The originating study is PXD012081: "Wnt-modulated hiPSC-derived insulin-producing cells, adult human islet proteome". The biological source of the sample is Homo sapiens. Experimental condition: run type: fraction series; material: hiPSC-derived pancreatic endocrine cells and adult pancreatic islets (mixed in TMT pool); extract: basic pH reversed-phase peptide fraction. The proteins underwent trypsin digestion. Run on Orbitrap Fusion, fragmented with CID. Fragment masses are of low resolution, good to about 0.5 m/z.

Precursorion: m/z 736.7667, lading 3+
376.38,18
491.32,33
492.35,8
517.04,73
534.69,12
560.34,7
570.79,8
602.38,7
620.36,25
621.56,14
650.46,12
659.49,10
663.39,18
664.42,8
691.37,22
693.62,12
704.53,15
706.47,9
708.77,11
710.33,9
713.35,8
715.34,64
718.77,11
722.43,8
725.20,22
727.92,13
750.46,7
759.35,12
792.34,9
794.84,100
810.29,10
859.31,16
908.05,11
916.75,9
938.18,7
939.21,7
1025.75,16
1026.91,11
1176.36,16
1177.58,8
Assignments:
376.38 y1
517.04 b5(2+)
560.34 b6(2+)
650.46 b8-H2O(2+)
659.49 b8(2+)
691.37 y4
708.77 b9(2+)
750.46 b10-H2O(2+)
759.35 b10(2+)
792.34 y5
810.29 b11(2+)
908.05 b13-H2O(2+)
916.75 b13(2+)
Peptide matches:
1) [+229.1629]-AC[+57.0215]K[+229.1629]VDSPTVTTTLK[+229.1629] (near certain, 99%)
Mods: a TMT 6/10/11-plex tag on the N-terminus, carbamidomethylation on C2, a TMT 6/10/11-plex tag on K3 and a TMT 6/10/11-plex tag on K14
Elemental formula: C88[13C]12H173N20[15N]3O29S
Calculated monoisotopic mass: 2207.2804 Da
Precursor error: -1.0 ppm
Matched intensity: 30%
Backbone bonds with an ion: 7 of 13
Protein: Kinesin light chain 1 (KLC1, Q07866)
Residues: 455-468
Neutral mass: 2207.278 Da
Order not shown by the fragments: A1-D5, P7-T8, T12-L13